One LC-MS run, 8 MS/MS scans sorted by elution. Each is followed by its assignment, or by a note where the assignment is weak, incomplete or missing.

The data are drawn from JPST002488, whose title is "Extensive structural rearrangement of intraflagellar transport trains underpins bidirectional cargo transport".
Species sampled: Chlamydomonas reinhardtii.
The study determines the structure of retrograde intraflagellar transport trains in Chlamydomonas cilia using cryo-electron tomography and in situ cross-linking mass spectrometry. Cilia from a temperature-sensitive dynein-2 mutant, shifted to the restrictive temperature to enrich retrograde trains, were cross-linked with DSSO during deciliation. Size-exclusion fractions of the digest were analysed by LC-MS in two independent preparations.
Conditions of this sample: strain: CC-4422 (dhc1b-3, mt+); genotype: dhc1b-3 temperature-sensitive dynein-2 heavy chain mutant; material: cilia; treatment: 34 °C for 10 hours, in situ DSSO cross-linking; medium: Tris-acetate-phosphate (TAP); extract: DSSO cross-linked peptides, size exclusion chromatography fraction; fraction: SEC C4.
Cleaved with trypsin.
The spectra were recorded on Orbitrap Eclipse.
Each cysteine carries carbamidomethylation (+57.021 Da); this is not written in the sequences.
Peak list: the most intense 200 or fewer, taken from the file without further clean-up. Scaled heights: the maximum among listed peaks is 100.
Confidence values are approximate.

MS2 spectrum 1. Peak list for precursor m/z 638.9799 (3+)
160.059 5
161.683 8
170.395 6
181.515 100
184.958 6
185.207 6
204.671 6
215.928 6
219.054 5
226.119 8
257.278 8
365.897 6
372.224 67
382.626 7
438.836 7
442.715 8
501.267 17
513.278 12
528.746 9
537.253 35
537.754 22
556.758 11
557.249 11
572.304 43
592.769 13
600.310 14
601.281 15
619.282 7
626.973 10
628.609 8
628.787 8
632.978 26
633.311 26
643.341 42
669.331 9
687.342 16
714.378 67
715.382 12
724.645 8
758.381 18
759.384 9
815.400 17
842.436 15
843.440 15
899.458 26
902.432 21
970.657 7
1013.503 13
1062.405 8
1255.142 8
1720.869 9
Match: RQDISSAGSNGGAAAAEPQK, probability 99%
Precursor error: -0.7 ppm
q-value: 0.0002
Organism: Chlamydomonas reinhardtii
Measured neutral mass: 1913.918 Da
Residues the ladder does not order: R1-I4, G12-A13, P18-K20
Peak annotations:
226.119  int. PQ
372.224  y(3)
442.715  b(9)-H2O²⁺
501.267  y(4)
513.278  b(4)
537.253  b(11)²⁺
537.754  b(11)²⁺ M+1
556.758  b(12)-H2O²⁺
557.249  b(12)-NH3²⁺
572.304  y(5)
592.769  b(13)-NH3²⁺
600.310  b(5)
601.281  b(13)²⁺
632.978  precursor-H2O³⁺
633.311  precursor-H2O³⁺ M+1
643.341  y(6)
669.331  b(6)-H2O
687.342  b(6)
714.378  y(7)
715.382  y(7) M+1
758.381  b(7)
759.384  b(7) M+1
815.400  b(8)
842.436  y(9)
843.440  y(9) M+1
899.458  y(10)
902.432  b(9)
1013.503  y(11)

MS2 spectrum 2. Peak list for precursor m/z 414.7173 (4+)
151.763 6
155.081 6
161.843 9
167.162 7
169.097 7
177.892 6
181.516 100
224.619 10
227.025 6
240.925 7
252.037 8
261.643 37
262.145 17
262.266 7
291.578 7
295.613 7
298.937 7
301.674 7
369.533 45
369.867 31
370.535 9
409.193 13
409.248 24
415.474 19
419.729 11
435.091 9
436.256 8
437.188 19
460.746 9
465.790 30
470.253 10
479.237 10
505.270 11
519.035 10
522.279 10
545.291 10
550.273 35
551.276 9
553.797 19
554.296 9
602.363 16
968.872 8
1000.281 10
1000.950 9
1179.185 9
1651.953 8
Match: AGHGGGLPATSADKAAFK, probability 60%
Measured neutral mass: 1654.840 Da
Peak annotations:
369.533  y(11)³⁺
369.867  y(11)³⁺ M+1
409.193  a(6)
436.256  y(4)
437.188  b(6)
460.746  y(9)-H2O²⁺
505.270  y(10)²⁺
522.279  a(7)
550.273  b(7)
551.276  b(7) M+1
553.797  y(11)²⁺
554.296  y(11)²⁺ M+1

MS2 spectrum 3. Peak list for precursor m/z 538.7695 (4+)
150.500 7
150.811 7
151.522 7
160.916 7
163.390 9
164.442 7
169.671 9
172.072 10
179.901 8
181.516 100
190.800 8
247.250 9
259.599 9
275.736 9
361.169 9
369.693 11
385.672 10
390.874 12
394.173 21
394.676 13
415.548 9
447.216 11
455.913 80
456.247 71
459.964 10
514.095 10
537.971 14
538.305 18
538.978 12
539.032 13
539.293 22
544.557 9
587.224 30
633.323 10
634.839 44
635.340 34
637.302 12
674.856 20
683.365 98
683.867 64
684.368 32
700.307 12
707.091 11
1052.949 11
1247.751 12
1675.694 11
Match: HSNTM(+15.99)LSPPTSLPNSRPGSR, probability 60%
Measured neutral mass: 2151.049 Da
Peak annotations:
394.173  b(7)²⁺
394.676  b(7)²⁺ M+1
455.913  y(13)³⁺
456.247  y(13)³⁺ M+1
587.224  b(5)
634.839  y(12)²⁺
635.340  y(12)²⁺ M+1
674.856  y(13)-NH3²⁺
683.365  y(13)²⁺
683.867  y(13)²⁺ M+1
684.368  y(13)²⁺ M+2
700.307  b(6)

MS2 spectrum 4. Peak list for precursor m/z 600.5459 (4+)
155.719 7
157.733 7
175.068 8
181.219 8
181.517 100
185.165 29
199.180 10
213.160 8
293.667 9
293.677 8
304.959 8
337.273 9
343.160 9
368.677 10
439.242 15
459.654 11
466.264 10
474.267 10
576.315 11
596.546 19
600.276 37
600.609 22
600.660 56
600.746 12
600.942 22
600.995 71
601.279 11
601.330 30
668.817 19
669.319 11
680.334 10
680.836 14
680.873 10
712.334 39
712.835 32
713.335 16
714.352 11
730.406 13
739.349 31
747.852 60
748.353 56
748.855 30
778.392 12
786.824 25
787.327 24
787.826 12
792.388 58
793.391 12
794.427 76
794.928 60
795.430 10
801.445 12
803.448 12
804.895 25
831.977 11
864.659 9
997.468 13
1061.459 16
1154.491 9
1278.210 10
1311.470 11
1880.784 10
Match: YKNVASEIASFKDTMTM(+15.99)GYVK, probability 80%; alternatively YKNVASEIASFKDTM(+15.99)TMGYVK, probability 10%
Measured neutral mass: 2398.154 Da
Peak annotations for the leading candidate:
466.264  y(4)
576.315  b(5)
668.817  y(11)²⁺
669.319  y(11)²⁺ M+1
680.334  y(12)-CH4SO²⁺
680.836  y(12)-CH4SO²⁺ M+1
712.334  y(12)²⁺
712.835  y(12)²⁺ M+1
713.335  y(12)²⁺ M+2
714.352  y(6)
739.349  y(13)-NH3²⁺
747.852  y(13)²⁺
748.353  y(13)²⁺ M+1
748.855  y(13)²⁺ M+2
792.388  b(7)
793.391  b(7) M+1
997.468  y(18)²⁺
1061.459  y(9)

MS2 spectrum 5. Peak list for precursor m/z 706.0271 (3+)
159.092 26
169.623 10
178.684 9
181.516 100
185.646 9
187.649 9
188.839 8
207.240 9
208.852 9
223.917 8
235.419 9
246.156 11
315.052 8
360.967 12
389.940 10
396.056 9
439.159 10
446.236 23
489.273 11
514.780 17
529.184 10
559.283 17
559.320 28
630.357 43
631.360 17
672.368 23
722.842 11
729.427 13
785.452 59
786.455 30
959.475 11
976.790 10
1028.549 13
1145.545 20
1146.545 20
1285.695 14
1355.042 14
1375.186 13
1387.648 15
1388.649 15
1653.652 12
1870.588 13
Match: SRSDLLLWGEDDVALAEAR, probability 99%
Precursor error: -0.1 ppm
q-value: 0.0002
Organism: Chlamydomonas reinhardtii
Measured neutral mass: 2115.059 Da
Residues the ladder does not order: S1-L5, A16-E17, A18-R19
Peak annotations:
159.092  immonium W
246.156  y(2)
446.236  y(4)
514.780  b(9)²⁺
559.283  b(5)
559.320  y(5)
630.357  y(6)
631.360  y(6) M+1
672.368  b(6)
729.427  y(7)
785.452  b(7)
786.455  b(7) M+1
959.475  y(9)
1028.549  b(9)
1145.545  y(11)
1146.545  y(11) M+1
1387.648  b(12)
1388.649  b(12) M+1

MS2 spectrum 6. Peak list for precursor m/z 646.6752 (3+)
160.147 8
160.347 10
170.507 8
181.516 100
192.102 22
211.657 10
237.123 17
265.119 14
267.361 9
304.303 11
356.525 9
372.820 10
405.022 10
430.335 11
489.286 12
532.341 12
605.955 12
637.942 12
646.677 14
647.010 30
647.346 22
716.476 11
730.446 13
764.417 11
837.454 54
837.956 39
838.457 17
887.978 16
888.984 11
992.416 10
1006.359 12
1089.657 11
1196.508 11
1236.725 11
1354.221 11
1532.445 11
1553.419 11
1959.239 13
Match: YTFDNFLHAVNVIASVK, probability 60%
Measured neutral mass: 1937.004 Da
Peak annotations:
237.123  a(2)
265.119  b(2)
646.677  precursor³⁺
647.010  precursor³⁺ M+1
647.346  precursor³⁺ M+2
730.446  y(7)
837.454  y(15)²⁺
837.956  y(15)²⁺ M+1
838.457  y(15)²⁺ M+2
887.978  y(16)²⁺

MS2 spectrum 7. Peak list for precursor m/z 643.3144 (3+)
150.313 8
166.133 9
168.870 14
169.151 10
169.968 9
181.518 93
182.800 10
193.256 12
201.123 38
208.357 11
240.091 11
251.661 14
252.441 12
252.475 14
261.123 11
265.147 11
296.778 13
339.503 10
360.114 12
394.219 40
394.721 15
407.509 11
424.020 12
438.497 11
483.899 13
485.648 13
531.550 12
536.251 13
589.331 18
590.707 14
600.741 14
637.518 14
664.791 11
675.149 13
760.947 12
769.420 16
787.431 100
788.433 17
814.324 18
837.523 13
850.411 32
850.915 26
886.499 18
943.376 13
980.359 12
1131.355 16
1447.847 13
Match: DLPYFQM(+15.99)MVPTVDTVR, probability 45%; alternatively DLPYFQMM(+15.99)VPTVDTVR, probability 45%
Organism: Chlamydomonas reinhardtii
Measured neutral mass: 1926.921 Da
Peak annotations for the leading candidate:
201.123  a(2)
394.219  y(7)²⁺
394.721  y(7)²⁺ M+1
536.251  int. PYFQ
589.331  y(5)
769.420  y(7)-H2O
787.431  y(7)
788.433  y(7) M+1
814.324  int. PYFQM(+15.99)M
850.411  y(14)²⁺
850.915  y(14)²⁺ M+1
886.499  y(8)

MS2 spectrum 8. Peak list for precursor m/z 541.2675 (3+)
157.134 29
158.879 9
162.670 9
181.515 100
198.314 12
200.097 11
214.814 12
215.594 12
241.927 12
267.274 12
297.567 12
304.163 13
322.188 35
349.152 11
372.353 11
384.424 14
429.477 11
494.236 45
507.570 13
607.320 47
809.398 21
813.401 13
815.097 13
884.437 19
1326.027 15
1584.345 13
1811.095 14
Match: ALDAEALEAMLGDFR, probability 90%
Precursor error: -0.7 ppm
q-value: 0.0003
Organism: Chlamydomonas reinhardtii
Measured neutral mass: 1620.781 Da
Residues the ladder does not order: A1-E8, G12-D13, F14-R15
Peak annotations:
157.134  a(2)
304.163  y(5)²⁺
322.188  y(2)
494.236  y(4)
607.320  y(5)
809.398  y(7)
813.401  b(8)
884.437  b(9)